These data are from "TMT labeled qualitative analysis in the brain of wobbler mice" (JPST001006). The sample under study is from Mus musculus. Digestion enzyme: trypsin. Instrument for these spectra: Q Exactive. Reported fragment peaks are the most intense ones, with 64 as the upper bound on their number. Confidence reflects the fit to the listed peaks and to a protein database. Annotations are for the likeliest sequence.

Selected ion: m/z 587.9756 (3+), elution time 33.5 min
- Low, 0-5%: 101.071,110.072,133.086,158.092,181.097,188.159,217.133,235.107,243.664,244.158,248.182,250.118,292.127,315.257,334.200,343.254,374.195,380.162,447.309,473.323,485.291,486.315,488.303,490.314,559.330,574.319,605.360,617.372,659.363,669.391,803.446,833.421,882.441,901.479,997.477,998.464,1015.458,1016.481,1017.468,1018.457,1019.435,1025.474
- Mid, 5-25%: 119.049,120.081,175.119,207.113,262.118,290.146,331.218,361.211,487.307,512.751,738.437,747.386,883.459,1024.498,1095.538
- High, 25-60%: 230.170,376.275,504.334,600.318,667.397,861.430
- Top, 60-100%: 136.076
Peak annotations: 376.275: y1 +K(+229.16) | 504.334: y2 +Q | 667.397: y3 +Y | 334.200: y3++ | 738.437: y4 +A | 331.218: b1 +(+229.16)-T | 485.291: b3 +PG | 600.318: b4 +D | 747.386: b5 +F | 861.430: b6 +N | 1024.498: b7 +Y | 1095.538: b8 +A | 487.307: y2-NH3 | 244.158: y2-NH3++ | 361.211: y4-NH3++ | 207.113: internal YA-CO | 235.107: internal YA | 262.118: internal FN | 292.127: internal YQ | 101.071: Imm-Q | 120.081: Imm-F | 136.076: Imm-Y | 230.170: tag ion
Suggested sequence: (+229.16)-TPGDFNYAYQK(+229.16) 99%
Chemical formula: C76[13C]8H122N16[15N]2O23; Precursor error: -5.1 ppm; Backbone bonds with an ion: 9 of 10; Protein match: Microtubule-associated protein 1B (Map1b, P14873); Location: 1860-1870